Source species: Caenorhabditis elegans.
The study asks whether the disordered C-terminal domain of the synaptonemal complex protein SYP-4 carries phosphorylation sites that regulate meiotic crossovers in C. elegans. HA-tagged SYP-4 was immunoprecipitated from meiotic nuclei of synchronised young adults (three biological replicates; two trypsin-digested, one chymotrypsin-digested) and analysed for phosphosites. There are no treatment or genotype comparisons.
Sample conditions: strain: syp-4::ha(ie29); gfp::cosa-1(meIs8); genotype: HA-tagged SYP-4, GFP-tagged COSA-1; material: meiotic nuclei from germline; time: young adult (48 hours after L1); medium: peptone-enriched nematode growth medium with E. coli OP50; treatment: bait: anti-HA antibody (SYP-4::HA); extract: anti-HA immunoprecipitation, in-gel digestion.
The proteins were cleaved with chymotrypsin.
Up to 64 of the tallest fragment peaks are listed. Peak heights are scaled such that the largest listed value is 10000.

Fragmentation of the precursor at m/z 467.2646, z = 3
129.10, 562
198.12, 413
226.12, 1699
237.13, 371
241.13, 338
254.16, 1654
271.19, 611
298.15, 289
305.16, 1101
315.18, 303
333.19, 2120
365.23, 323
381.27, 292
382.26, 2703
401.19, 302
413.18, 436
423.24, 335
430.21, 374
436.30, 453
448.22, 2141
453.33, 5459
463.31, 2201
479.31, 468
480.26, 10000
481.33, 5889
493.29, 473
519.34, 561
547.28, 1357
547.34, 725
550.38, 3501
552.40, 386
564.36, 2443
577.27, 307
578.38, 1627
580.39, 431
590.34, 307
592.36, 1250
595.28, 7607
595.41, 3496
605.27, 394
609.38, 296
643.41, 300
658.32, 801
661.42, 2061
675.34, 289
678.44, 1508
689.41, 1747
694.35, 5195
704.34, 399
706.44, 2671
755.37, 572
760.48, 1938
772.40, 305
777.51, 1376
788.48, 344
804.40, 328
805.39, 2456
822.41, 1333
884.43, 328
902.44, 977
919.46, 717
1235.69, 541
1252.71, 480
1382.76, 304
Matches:
1. PRKVPQVDGTRF	firm
Calculated monoisotopic mass: 1398.7732 Da | Precursor error: -0.9 ppm | Intensity explained: 68% | Bonds covered: 8 of 11 | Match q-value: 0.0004 | Protein match: Cytochrome b-c1 complex subunit 1, mitochondrial (ucr-1, P98080) | Position in protein: 247-258 | Protein's organism: Caenorhabditis elegans | Order not fixed by the main ion series: P1-R2, T10-F12
Interpreted peaks: 198.12 is internal PQ-CO | 226.12 is internal PQ | 237.13 is b2-NH3 | 254.16 is b2 | 305.16 is y2-NH3 | 315.18 is internal GTR | 365.23 is b3-NH3 | 382.26 is b3 | 423.24 is y3 | 430.21 is internal DGTR | 453.33 is a4 | 463.31 is b4-H2O | 480.26 is y4 | 481.33 is b4 | 550.38 is a5 | 577.27 is y5-H2O | 578.38 is b5 | 595.28 is y5 | 678.44 is a6 | 689.41 is b6-NH3 | 694.35 is y6 | 706.44 is b6 | 788.48 is b7-NH3 | 804.40 is y7-H2O | 805.39 is y7-NH3 | 822.41 is y7 | 902.44 is y8-NH3 | 919.46 is y8